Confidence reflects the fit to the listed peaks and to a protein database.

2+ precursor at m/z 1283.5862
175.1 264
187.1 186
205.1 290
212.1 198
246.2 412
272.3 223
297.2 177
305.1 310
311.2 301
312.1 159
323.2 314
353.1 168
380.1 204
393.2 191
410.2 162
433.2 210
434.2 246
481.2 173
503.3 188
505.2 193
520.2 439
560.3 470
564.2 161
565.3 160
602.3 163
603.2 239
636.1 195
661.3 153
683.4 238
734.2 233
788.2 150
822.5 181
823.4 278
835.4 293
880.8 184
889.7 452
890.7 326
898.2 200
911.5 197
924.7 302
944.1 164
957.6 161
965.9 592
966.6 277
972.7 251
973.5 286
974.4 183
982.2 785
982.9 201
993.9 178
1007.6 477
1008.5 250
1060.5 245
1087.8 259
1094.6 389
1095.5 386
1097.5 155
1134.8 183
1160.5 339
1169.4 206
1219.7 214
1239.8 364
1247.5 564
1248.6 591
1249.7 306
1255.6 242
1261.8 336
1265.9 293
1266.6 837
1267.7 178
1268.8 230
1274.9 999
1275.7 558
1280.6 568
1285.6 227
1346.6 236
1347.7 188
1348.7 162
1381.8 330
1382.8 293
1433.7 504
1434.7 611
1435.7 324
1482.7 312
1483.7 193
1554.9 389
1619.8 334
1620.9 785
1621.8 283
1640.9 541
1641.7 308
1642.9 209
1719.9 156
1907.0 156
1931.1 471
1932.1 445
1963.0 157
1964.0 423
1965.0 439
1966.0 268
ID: MSGEC(cam)APN(deam)VSVSVSTSHTTISGGGSR (speculative, 30%); alternatively other (fair, 70%)
Neutral mass: 2565.158 Da
Fragment assignments: 175.1 y1+, 433.2 y5+, 503.3 y6-NH3+, 520.2 y6+, 636.1 b6+, 734.2 y8+, 835.4 y9+, 965.9 y20++, 972.7 y10+, 1160.5 y12+, 1247.5 y13+, 1274.9 parent-H2O++, 1346.6 y14+, 1347.7 y14+ isotope, 1433.7 y15+, 1619.8 y17+, 1931.1 y20+, 1932.1 y20+ isotope

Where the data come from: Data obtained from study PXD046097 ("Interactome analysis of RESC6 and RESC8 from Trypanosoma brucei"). Species of origin: Trypanosoma brucei. Digestion: trypsin. Spectra were recorded on Orbitrap Fusion Lumos using HCD fragmentation. The fragment scans are low resolution (about ±0.5 m/z).